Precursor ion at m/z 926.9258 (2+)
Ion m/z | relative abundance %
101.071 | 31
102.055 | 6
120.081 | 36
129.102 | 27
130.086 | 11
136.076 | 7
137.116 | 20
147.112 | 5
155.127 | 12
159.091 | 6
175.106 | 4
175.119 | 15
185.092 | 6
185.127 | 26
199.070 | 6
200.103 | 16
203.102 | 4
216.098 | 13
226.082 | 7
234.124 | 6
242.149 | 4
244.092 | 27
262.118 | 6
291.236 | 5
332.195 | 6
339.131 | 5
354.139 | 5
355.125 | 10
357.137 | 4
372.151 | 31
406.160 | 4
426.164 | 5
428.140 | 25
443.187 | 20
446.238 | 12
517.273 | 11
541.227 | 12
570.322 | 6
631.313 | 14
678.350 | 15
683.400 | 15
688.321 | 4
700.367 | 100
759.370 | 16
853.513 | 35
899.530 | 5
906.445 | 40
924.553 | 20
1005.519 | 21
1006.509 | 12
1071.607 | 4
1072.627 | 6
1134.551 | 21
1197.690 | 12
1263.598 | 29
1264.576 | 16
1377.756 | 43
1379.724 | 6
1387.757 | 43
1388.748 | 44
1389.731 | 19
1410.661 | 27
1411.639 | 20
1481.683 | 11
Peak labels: 101.07 is imm. Q, 102.06 is imm. E, 120.08 is imm. F, 185.13 is y1, 216.10 is a2, 226.08 is b2-H2O, 244.09 is b2, 332.20 is y2, 354.14 is b3-H2O, 355.13 is b3-NH3, 372.15 is b3, 406.16 is int. FEE, 426.16 is b4-NH3, 443.19 is b4, 446.24 is y3, 517.27 is y4, 631.31 is y5, 759.37 is y6, 906.45 is y7, 1005.52 is y8, 1134.55 is y9, 1263.60 is y10, 1410.66 is y11, 1481.68 is y12
ID: NEQAFEEVFQNANFR(+10.01) 99%
Modifications: a heavy SILAC label on R15
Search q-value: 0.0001
Taxon: Homo sapiens
Observed mass: 1851.837 Da
Stretches of unproven order: N1-E2

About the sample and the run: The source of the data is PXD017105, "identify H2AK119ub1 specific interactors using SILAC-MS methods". Biological source: Homo sapiens. Sample details: strain: HEK293T; material: nuclear extract pull-down; extract: mononucleosome pull-down, in-gel digest; bait: H2AK119ub1 mononucleosome and unmodified H2A mononucleosome mixed. Cleavage enzyme: trypsin. The fragmentation method was HCD, and the measurements were made on Q Exactive.